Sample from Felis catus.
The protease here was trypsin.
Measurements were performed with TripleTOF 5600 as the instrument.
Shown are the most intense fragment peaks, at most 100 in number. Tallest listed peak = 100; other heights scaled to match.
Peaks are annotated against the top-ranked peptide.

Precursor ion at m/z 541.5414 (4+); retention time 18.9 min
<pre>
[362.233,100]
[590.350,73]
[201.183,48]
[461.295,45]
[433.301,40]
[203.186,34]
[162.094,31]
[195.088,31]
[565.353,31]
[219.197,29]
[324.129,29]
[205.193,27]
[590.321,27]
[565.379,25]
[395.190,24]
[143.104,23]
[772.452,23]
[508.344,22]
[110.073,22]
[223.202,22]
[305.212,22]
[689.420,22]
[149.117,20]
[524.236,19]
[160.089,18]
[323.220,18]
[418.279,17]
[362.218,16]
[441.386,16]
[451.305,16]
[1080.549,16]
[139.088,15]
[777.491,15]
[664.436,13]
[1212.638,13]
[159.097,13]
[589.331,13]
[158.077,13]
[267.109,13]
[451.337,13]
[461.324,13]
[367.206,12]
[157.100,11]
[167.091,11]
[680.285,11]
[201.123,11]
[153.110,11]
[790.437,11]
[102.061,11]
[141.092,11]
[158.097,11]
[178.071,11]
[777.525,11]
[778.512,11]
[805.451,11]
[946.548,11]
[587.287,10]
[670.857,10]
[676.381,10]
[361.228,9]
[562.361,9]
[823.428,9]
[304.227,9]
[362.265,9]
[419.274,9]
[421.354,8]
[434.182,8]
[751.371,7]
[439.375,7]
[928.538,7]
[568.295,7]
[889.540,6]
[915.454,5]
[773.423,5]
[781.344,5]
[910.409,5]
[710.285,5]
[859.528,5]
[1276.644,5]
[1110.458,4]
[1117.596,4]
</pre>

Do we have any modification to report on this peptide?
Yes. Modification(s): an iTRAQ 8-plex tag on the N-terminus and an iTRAQ 8-plex tag on K15.

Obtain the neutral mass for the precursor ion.
2162.136 Da = 4 × (m/z − 1.00728).

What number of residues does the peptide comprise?
The peptide is 15 residues long.

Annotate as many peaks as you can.
508.344 -> y2 +GK[iTRAQ8plex] | 565.353 -> y3 +G | 1080.549 -> y7 | 568.295 -> y13+++ | 362.233 -> b1 +[iTRAQ8plex]-G | 461.295 -> b2 +V | 590.350 -> b3 +E | 689.420 -> b4 +V | 889.540 -> b6 +TV | 946.548 -> b7 +G | 1212.638 -> b9 +HE | 670.857 -> b10++ +Q | 676.381 -> y4-H2O | 805.451 -> y5-H2O | 772.452 -> b5-H2O | 928.538 -> b7-H2O | 433.301 -> a2 | 562.361 -> a3 | 324.129 -> GHE internal | 110.073 -> H immonium | 305.212 -> intact tag

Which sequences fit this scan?
[iTRAQ8plex]-GVEVTVGHEQEEGGK[iTRAQ8plex] (confident)

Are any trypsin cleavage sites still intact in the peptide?
Missed cleavages: none.